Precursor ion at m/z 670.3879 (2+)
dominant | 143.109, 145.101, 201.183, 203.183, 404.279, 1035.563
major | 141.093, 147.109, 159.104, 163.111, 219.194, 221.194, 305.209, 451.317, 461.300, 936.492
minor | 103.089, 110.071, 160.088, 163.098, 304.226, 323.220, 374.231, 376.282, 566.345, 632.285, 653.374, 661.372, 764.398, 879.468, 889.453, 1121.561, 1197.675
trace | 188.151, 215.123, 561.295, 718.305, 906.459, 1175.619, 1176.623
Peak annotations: 404.279 (b1); 451.317 (y1); 936.492 (y6); 305.209 (intact tag); 461.300 (b2); 889.453 (b6); 376.282 (a1); 879.468 (y5); 653.374 (y3); 661.372 (prec-H2O^2); 764.398 (y4-H2O); 566.345 (y2)
Best candidate: [iTRAQ8plex]-VGPESDK[iTRAQ8plex]
Reliability: 99%
PTMs: an iTRAQ 8-plex tag on the N-terminus and an iTRAQ 8-plex tag on K7; Molecular formula: C44[13C]14H98N14[15N]2O19; Theoretical neutral mass: 1338.7605 Da; Error: +0.6 ppm; Explained intensity: 31%; Cleavages seen: 5 of 6; Observed mass: 1338.761 Da; Stretches of unproven order: P3-E4

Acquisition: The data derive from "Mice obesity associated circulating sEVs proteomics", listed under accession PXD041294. The study asks how obesity changes the protein cargo of circulating small extracellular vesicles (sEVs) and how this affects breast cancer. Plasma sEVs from C57BL/6 mice fed a high fat diet or a matched control diet (4 female and 4 male each) were profiled by iTRAQ 8-plex quantitative proteomics, with all groups pooled into one labelled mixture. Sample conditions: organism: Mus musculus; strain: C57BL/6; material: circulating small extracellular vesicles from blood; extract: ultracentrifugation-purified small extracellular vesicles, tryptic peptides; diet: control diet and high fat diet samples mixed (iTRAQ). Protease: trypsin. Spectra from Q Exactive.